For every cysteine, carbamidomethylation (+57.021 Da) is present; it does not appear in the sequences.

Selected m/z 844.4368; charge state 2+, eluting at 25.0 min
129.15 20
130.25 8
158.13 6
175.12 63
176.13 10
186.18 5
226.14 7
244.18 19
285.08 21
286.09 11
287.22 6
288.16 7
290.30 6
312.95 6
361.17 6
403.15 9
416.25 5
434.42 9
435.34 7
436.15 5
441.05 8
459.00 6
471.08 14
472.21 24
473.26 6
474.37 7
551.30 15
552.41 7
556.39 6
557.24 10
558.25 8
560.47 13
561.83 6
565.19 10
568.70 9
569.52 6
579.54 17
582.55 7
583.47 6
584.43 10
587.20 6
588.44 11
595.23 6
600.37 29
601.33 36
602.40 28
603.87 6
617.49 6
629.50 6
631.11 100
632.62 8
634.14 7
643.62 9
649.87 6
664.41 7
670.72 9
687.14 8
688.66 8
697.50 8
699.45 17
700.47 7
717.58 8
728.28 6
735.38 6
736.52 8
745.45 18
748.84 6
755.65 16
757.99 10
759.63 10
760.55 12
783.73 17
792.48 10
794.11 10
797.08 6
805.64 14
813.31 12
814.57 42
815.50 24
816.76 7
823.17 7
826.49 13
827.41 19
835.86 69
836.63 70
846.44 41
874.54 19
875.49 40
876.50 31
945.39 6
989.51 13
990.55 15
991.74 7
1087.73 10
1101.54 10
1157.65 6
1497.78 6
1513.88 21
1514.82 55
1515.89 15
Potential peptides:
1. LAKDRDDEQTILDR | very strong
Chemical formula: C69H118N22O27
Calculated monoisotopic mass: 1686.8537 Da
Precursor mass error: +3.2 ppm
Backbone bonds with an ion: 10 of 13
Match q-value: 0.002
Neutral mass: 1686.859 Da
Stretches of unproven order: L1-K3, T10-I11
Interpreted peaks: 158.13 y1-NH3 | 175.12 y1 | 290.30 y2 | 403.15 y3 | 556.39 a5 | 584.43 b5 | 600.37 y5-NH3 | 617.49 y5 | 631.11 y10 2+ | 643.62 b11 2+ | 688.66 y11 2+ | 699.45 b6 | 700.47 b6 iso1 | 745.45 y6 | 814.57 b7 | 815.50 b7 iso1 | 835.86 precursor-H2O 2+ | 874.54 y7 | 989.51 y8 | 1513.88 b13

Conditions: The sample derives from Methylorubrum extorquens PA1. Conditions of this sample: strain: PA1; material: bacterial cells. Peptides were produced with trypsin as the protease. Acquisition details: instrument Orbitrap Fusion, fragmentation HCD. Low-resolution MS/MS; allow 0.5 m/z on fragment masses.